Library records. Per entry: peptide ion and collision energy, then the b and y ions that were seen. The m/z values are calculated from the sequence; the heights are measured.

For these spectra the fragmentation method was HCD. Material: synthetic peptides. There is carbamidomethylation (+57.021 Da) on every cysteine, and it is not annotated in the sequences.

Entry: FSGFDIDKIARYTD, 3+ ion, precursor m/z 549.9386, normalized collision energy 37
134.045   80 y1
235.108   280 b2
292.129   220 b3
398.156   40 y3
433.740   120 y7^2+
547.796   180 y9^2+
554.257   220 y4
605.309   260 y10^2+
625.294   979 y5
678.843   120 y11^2+
707.354   290 y12^2+
738.378   899 y6
750.870   430 y13^2+
866.473   729 y7
981.500   999 y8
1094.584   310 y9
1209.611   230 y10

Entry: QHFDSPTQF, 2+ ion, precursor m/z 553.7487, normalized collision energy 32
166.086   719 y1
266.125   240 b2
294.145   190 y2
308.130   50 b5^2+
356.656   140 b6^2+
395.193   80 y3
407.180   100 b7^2+
413.193   170 b3
492.245   70 y4
528.220   170 b4
615.252   999 b5
694.304   40 y6
712.305   90 b6
813.353   230 b7
941.411   120 b8

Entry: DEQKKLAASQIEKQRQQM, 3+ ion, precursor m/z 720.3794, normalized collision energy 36
150.058   180 y1
245.077   999 b2
278.117   80 y2
373.135   400 b3
406.175   50 y3
407.227   30 b7^2+
409.719   300 y6^2+
442.745   30 b8^2+
474.240   150 y7^2+
486.261   120 b9^2+
501.230   70 b4
530.782   140 y8^2+
550.291   220 b10^2+
562.277   450 y4
594.811   60 y9^2+
606.833   30 b11^2+
629.325   190 b5
638.327   170 y10^2+
671.354   160 b12^2+
673.846   200 y11^2+
690.335   799 y5
709.364   400 y12^2+
735.402   30 b13^2+
742.409   180 b6
765.906   440 y13^2+
799.431   70 b14^2+
813.446   140 b7
818.430   729 y6
829.954   579 y14^2+
877.481   30 b15^2+
884.484   110 b8
894.001   240 y15^2+
941.511   40 b16^2+
947.473   839 y7
958.031   30 y16^2+
971.516   60 b9
1060.557   350 y8
1099.574   80 b10
1188.615   60 y9
1275.647   30 y10

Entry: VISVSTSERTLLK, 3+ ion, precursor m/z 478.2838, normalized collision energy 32
147.113   240 y1
213.160   200 b2
260.197   150 y2
300.192   30 b3
423.756   10 y7^2+
474.280   50 y8^2+
517.796   370 y9^2+
567.330   140 y10^2+
610.846   999 y11^2+
630.430   50 y5
667.388   150 y12^2+
759.472   40 y6
846.504   140 y7
947.552   140 y8
1034.584   559 y9
1133.652   20 y10
1220.684   20 y11

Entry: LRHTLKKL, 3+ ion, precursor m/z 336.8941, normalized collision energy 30
132.102   440 y1
204.129   400 b3^2+
254.653   200 b4^2+
260.197   529 y2
270.192   839 b2
301.715   90 y5^2+
375.243   210 b6^2+
388.292   350 y3
407.251   629 b3
439.290   490 b7^2+
448.295   999 y7^2+
508.299   320 b4
621.383   549 b5
749.478   470 b6

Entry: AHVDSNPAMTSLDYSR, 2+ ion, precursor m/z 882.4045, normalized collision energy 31
175.119   70 y1
209.103   999 b2
308.172   360 b3
423.199   160 b4
425.214   220 y3
510.231   70 b5
624.274   150 b6
740.357   90 y6
841.405   120 y7
846.886   160 y15^2+
972.445   110 y8
1043.483   90 y9
1140.535   969 y10
1254.578   190 y11
1341.610   250 y12
1456.637   509 y13
1555.706   440 y14

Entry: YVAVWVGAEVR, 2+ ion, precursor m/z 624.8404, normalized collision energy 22
175.119   30 y1
263.139   490 b2
274.187   40 y2
334.176   490 b3
403.230   20 y3
408.722   70 y7^2+
433.245   310 b4
458.256   10 y8^2+
474.267   60 y4
493.775   40 y9^2+
531.289   549 y5
543.309   10 y10^2+
619.324   220 b5
630.357   450 y6
718.392   180 b6
775.414   30 b7
816.436   999 y7
846.451   20 b8
915.505   310 y8
975.493   10 b9
986.542   959 y9
1085.610   20 y10

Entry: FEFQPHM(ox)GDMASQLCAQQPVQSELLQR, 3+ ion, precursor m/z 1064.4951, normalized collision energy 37
175.119   150 y1
277.118   250 b2
303.178   90 y2
416.262   70 y3
424.187   50 b3
529.346   120 y4
552.245   40 b4
658.388   50 y5
745.420   170 y6
786.357   60 b6
818.350   20 b14^2+
873.479   160 y7
972.547   90 y8
1069.600   999 y9
1197.659   150 y10
1236.481   20 b10
1325.717   80 y11
1394.550   30 b12
1396.754   80 y12
1522.609   20 b13
1556.785   70 y13